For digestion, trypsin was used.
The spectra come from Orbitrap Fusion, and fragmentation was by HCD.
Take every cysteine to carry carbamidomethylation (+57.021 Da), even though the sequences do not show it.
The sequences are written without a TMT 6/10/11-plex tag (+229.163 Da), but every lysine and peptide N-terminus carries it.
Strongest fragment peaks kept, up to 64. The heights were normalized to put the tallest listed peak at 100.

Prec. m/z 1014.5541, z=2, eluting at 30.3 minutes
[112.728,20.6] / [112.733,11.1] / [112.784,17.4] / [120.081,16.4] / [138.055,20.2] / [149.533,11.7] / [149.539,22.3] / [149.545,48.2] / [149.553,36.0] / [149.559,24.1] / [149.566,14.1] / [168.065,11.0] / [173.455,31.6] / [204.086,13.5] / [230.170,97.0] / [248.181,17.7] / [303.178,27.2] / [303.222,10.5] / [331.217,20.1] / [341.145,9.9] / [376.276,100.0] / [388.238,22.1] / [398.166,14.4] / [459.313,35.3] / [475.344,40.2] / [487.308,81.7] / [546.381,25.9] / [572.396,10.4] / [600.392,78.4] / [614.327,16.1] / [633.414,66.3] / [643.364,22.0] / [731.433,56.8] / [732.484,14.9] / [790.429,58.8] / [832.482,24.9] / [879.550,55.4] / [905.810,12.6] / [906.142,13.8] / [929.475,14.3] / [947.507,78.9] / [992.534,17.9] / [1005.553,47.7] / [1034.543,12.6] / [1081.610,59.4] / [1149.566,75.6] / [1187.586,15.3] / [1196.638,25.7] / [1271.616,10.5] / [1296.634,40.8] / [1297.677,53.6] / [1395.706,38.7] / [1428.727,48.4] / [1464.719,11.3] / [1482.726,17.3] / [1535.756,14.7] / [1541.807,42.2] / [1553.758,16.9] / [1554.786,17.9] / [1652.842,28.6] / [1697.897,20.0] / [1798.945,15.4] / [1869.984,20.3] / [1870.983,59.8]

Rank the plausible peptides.
TGVLMTDSDFVSAVK
Confidence: confident

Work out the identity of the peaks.
- y_1, 376.276
- tag ion, 230.170
- b_3, 487.308
- b_7, 947.507
- b_4, 600.392
- b_9, 1149.566
- y_4, 633.414
- y_8, 1081.610
- b_5, 731.433
- y_6, 879.550
- y_10, 1297.677
- y_11, 1428.727
- parent-H2O^2, 1005.553
- y_12, 1541.807
- b_10, 1296.634
- y_2, 475.344
- b_11, 1395.706
- a_3, 459.313
- b_14, 1652.842
- y_3, 546.381
- y_9, 1196.638
- b_6, 832.482
- b_2, 388.238
- b_1, 331.217
- y_14, 1697.897
- b_12, 1482.726
- b_13, 1553.758
- F immonium, 120.081
- y_5, 732.484
- b_13-H2O, 1535.756
- b_8, 1034.543
- b_12-H2O, 1464.719
- a_1, 303.222
- a_4, 572.396

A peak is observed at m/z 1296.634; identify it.
Ion b_10 is the peak at m/z 1296.634: the first 10 residues (TGVLMTDSDF), charge 1+.

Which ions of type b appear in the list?
b1, b2, b3, b4, b5, b6, b7, b8, b9, b10, b11, b12, b13 and b14.